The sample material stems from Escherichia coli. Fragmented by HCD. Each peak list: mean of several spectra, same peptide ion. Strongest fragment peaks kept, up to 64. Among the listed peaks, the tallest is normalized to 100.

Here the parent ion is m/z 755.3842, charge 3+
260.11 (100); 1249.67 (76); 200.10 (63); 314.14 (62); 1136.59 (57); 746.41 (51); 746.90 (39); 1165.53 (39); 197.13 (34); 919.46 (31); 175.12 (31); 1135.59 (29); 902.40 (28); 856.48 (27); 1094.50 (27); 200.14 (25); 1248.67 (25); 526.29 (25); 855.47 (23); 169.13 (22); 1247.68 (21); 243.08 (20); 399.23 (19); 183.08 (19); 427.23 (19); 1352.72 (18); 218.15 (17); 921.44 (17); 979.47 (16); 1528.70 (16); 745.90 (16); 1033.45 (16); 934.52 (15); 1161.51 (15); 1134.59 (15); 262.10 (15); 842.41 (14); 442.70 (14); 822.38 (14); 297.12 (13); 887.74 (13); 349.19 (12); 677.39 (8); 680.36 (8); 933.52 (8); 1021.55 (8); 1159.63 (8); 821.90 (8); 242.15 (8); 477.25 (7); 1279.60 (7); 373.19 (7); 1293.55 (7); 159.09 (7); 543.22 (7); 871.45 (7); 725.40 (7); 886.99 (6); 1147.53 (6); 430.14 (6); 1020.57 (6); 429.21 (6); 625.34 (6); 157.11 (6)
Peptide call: AQNIPVLSYLAN(+0.98)HFASMTGTK
Confidence in the match: strong
PTMs: deamidation on N12; Molecular formula: C101H158N26O31S; Theoretical neutral mass: 2263.1307 Da; Share of listed intensity explained: 27%; Protein's organism: Escherichia coli; Residues whose order the peaks leave open: A1-Q2, P5-L7, S8-L10, F14-K21
Ion assignments:
260.11 (100) (unknown); 1249.67 (76) (unknown); 200.10 (63) (b2); 314.14 (62) (b3); 1136.59 (57) (unknown); 746.41 (51) (unknown); 746.90 (39) (unknown); 1165.53 (39) (y11); 197.13 (34) (unknown); 919.46 (31) (y17++); 175.12 (31) (unknown); 1135.59 (29) (unknown); 902.40 (28) (unknown); 856.48 (27) (unknown); 1094.50 (27) (y10); 200.14 (25) (unknown); 1248.67 (25) (unknown); 526.29 (25) (unknown); 855.47 (23) (unknown); 169.13 (22) (unknown); 1247.68 (21) (unknown); 243.08 (20) (unknown); 399.23 (19) (a4); 183.08 (19) (b2-NH3); 427.23 (19) (b4); 1352.72 (18) (unknown); 218.15 (17) (unknown); 921.44 (17) (b17-NH3++); 979.47 (16) (y9); 1528.70 (16) (y14); 745.90 (16) (unknown); 1033.45 (16) (unknown); 934.52 (15) (unknown); 1161.51 (15) (unknown); 1134.59 (15) (unknown); 262.10 (15) (unknown); 842.41 (14) (y8); 442.70 (14) (unknown); 822.38 (14) (unknown); 297.12 (13) (b3-NH3); 887.74 (13) (unknown); 349.19 (12) (unknown); 677.39 (8) (unknown); 680.36 (8) (unknown); 933.52 (8) (unknown); 1021.55 (8) (unknown); 1159.63 (8) (unknown); 821.90 (8) (unknown); 242.15 (8) (unknown); 477.25 (7) (unknown); 1279.60 (7) (unknown); 373.19 (7) (unknown); 1293.55 (7) (unknown); 159.09 (7) (unknown); 543.22 (7) (unknown); 871.45 (7) (unknown); 725.40 (7) (unknown); 886.99 (6) (unknown); 1147.53 (6) (y11-H2O); 430.14 (6) (unknown); 1020.57 (6) (unknown); 429.21 (6) (unknown); 625.34 (6) (unknown); 157.11 (6) (unknown)